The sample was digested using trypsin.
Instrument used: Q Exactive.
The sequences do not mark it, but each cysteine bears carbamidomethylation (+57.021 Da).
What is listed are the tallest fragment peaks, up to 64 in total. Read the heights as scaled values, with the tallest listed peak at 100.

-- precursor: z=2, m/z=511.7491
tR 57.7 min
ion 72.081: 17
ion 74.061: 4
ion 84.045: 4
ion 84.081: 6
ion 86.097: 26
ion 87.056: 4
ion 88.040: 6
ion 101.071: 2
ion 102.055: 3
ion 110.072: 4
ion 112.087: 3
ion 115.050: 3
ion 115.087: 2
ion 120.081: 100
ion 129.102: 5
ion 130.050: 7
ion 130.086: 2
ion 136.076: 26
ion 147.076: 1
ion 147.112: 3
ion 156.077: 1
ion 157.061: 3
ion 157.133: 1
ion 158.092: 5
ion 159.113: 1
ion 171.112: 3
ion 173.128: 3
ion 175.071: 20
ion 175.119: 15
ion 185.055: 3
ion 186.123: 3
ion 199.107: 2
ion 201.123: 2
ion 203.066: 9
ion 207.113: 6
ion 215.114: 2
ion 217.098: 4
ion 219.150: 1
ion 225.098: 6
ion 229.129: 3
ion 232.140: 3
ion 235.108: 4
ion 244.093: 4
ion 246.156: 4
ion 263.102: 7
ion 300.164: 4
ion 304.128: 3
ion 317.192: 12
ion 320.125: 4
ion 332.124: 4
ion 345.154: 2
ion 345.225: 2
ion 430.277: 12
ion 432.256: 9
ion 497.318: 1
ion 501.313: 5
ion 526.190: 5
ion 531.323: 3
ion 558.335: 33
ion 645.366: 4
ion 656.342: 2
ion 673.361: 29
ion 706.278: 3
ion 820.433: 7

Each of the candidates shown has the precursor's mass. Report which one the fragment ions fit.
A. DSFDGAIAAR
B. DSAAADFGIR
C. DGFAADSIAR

DSFDGAIAAR, listed as A. Matching b and y ions: 9 for A, 4 for B and 3 for C.

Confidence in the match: confident, 99%
Ion assignments: 86.10 [Imm-L/I], 88.04 [a_1+], 112.09 [Imm-R-NH3], 120.08 [Imm-F], 158.09 [y_1-NH3+], 175.07 [a_2+], 175.12 [y_1+], 185.06 [b_2-H2O+], 203.07 [b_2+], 207.11 [SF-CO internal], 217.10 [SF-H2O internal], 229.13 [y_2-NH3+], 235.11 [SF internal], 244.09 [DGA internal], 246.16 [y_2+], 263.10 [FD internal], 300.16 [y_3-NH3+], 317.19 [y_3+], 320.13 [FDG internal], 332.12 [b_3-H2O+], 430.28 [y_4+], 501.31 [y_5+], 558.34 [y_6+], 673.36 [y_7+], 820.43 [y_8+]